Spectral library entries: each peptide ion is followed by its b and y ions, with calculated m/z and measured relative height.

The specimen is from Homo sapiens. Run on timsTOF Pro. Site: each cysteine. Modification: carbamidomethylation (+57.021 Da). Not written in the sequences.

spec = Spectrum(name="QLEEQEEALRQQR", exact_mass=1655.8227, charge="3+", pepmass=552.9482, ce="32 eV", peaks=[
    (386.233,563,"y6++"),
    (450.754,623,"y7++"),
    (515.275,879,"y8++"),
    (579.305,322,"y9++"),
    (613.804,543,"b10++"),
    (643.826,597,"y10++"),
    (708.347,999,"y11++"),
    (764.889,992,"y12++")
])

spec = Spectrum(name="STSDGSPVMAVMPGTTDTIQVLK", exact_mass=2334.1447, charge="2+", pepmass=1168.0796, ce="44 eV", peaks=[
    (260.197,882,"y2"),
    (487.324,506,"y4"),
    (535.199,714,"b6"),
    (600.408,571,"y5"),
    (731.321,921,"b8"),
    (862.361,765,"b9"),
    (933.398,960,"b10"),
    (1032.467,649,"b11"),
    (1163.507,818,"b12"),
    (1172.652,999,"y11")
])

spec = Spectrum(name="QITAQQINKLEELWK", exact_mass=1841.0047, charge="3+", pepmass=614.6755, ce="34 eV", peaks=[
    (333.192,614,"y2"),
    (352.684,714,"y5++"),
    (446.276,507,"y3"),
    (473.274,742,"y7++"),
    (530.295,492,"y8++"),
    (542.293,542,"b5"),
    (569.833,64,"b10++"),
    (575.319,357,"y4"),
    (586.837,528,"y9++"),
    (650.867,999,"y10++"),
    (670.352,392,"b6"),
    (704.361,500,"y5"),
    (714.896,442,"y11++"),
    (783.436,364,"b7"),
    (800.938,514,"y13++"),
    (1059.583,392,"y8"),
    (1300.726,342,"y10")
])

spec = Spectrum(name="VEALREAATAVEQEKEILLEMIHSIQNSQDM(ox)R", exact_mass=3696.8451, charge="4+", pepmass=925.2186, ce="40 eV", peaks=[
    (322.154,449,"y2"),
    (420.732,999,"b8++"),
    (616.278,314,"y10++"),
    (652.272,225,"y5"),
    (698.383,393,"b6"),
    (749.381,393,"b14++"),
    (766.315,213,"y6"),
    (840.457,213,"b8"),
    (859.403,219,"y14++"),
    (894.373,253,"y7"),
    (972.487,511,"y16++"),
    (991.034,415,"b18++"),
    (1007.457,387,"y8"),
    (1037.009,370,"y17++"),
    (1094.490,213,"y9"),
    (1112.097,410,"b20++"),
    (1165.578,600,"y19++"),
    (1177.617,331,"b21++"),
    (1240.653,292,"b12")
])

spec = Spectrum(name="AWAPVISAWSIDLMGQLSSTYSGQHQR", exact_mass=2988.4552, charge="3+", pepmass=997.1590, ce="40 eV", peaks=[
    (258.124,895,"b2"),
    (525.282,365,"b5"),
    (638.366,878,"b6"),
    (724.847,912,"y13++"),
    (725.398,443,"b7"),
    (796.435,504,"b8"),
    (976.460,417,"y8"),
    (982.515,582,"b9"),
    (1004.481,799,"y18++"),
    (1097.521,556,"y19++"),
    (1133.039,460,"y20++"),
    (1176.556,921,"y21++"),
    (1233.098,999,"y22++"),
    (1331.158,356,"y24++"),
    (1366.677,573,"y25++")
])